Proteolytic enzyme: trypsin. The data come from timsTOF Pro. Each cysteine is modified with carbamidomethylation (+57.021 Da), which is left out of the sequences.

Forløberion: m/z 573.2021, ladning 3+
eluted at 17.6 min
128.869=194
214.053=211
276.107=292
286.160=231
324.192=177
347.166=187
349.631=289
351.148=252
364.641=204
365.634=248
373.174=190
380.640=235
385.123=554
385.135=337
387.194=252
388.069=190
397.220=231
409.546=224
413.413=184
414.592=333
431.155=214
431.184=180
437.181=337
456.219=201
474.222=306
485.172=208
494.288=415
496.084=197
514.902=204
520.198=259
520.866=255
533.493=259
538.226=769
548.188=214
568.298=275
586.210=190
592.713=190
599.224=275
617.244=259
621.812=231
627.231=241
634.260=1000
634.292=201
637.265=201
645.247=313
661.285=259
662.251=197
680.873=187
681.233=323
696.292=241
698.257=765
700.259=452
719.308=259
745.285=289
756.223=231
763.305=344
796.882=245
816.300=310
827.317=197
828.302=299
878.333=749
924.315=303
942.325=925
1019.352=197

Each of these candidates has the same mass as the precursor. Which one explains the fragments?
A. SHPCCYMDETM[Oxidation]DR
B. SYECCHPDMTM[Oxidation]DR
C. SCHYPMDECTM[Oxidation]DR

Answer: C (SCHYPMDECTM[Oxidation]DR). b and y ions matched in the spectrum: 2 for A, 2 for B and 9 for C.

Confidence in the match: 99%
Fragment ions: y5++ (349.631); b3 (385.135); y3 (437.181); a4 (520.198); y4 (538.226); b4 (548.188); a5 (617.244); b5-H2O (627.231); y5-CH4SO (634.260); b5 (645.247); y5-NH3 (681.233); y5 (698.257); y6-CH4SO (763.305); y6 (827.317); y7-CH4SO (878.333); y7-H2O (924.315); y7 (942.325)